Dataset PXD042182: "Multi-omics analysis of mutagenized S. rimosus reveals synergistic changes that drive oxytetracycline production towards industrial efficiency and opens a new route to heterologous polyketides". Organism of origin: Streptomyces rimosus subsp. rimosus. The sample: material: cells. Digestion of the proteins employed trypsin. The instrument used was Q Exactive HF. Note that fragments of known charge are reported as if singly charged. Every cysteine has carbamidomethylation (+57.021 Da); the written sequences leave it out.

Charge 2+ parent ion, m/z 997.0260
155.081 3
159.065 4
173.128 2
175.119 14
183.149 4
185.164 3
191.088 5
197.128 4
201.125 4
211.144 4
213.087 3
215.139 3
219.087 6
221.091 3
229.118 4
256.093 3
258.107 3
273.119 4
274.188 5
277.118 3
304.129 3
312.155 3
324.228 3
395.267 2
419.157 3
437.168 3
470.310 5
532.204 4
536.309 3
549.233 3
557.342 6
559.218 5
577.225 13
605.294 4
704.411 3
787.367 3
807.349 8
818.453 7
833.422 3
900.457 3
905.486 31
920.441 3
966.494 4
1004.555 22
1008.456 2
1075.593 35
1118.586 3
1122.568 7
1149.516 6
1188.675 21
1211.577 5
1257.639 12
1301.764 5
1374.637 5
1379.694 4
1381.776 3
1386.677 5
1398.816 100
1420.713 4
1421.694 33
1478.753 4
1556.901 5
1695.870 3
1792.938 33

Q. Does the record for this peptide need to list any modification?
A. No reportable modification.

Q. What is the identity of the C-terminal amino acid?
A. It is arginine (R).

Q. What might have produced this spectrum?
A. YGTDGTPLLAVSNFSPVVR (high, 99%)

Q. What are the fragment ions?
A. 175.119 y1 +R, 274.188 y2 +V, 470.310 y4 +PV, 557.342 y5 +S, 704.411 y6 +F, 818.453 y7 +N, 905.486 y8 +S, 1004.555 y9 +V, 1075.593 y10 +A, 1188.675 y11 +L, 1301.764 y12 +L, 1398.816 y13 +P, 221.091 b2 +YG, 437.168 b4 +TD, 1381.776 y13-NH3, 304.129 b3-H2O, 419.157 b4-H2O, 577.225 b6-H2O, 787.367 b8-H2O, 900.457 b9-H2O, 183.149 internal PL-CO, 197.128 internal PV, 211.144 internal PL, 324.228 internal PLL, 395.267 internal PLLA

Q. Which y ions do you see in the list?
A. y1, y2, y4, y5, y6, y7, y8, y9, y10, y11, y12 and y13.

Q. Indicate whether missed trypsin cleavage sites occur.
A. None were missed.

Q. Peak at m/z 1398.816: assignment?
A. The peak at m/z 1398.816 is y13: the last 13 residues (PLLAVSNFSPVVR), charge 1+.